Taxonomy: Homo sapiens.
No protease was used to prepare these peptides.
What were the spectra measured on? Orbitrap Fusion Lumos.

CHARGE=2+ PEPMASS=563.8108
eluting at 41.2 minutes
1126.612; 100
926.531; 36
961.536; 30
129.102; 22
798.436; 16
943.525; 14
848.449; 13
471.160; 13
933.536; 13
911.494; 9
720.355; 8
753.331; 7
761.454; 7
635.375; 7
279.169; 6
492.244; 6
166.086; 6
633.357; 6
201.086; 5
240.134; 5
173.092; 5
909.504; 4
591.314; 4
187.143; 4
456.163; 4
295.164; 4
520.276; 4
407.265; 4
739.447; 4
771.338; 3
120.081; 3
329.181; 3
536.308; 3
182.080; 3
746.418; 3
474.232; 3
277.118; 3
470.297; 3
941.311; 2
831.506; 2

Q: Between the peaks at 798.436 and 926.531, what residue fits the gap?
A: The gap amounts to 128.095; the matching residue is lysine (K) at residue mass 128.095.

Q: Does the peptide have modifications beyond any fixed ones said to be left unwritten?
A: Nope.

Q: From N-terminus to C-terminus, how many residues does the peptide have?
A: Residues: 9.

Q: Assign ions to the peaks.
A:
- y(1)+, 166.086
- y(2)+, 279.169
- y(3)+, 407.265
- y(4)+, 536.308
- y(5)+, 635.375
- y(6)+, 798.436
- y(7)+, 926.531
- b(2)+, 201.086
- b(3)+, 329.181
- b(4)+, 492.244
- b(5)+, 591.314
- b(6)+, 720.355
- b(7)+, 848.449
- b(8)+, 961.536
- y(7)-NH3+, 909.504
- b(4)-H2O+, 474.232
- b(8)-H2O+, 943.525
- a(2)+, 173.092
- a(8)+, 933.536
- precursor+, 1126.612
- int(VEKL), 470.297
- int(EKYV), 520.276
- imm(F), 120.081

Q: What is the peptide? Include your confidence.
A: AEKYVEKLF
P(correct): 99%
Also possible: none found

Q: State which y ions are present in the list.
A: y1, y2, y3, y4, y5, y6 and y7.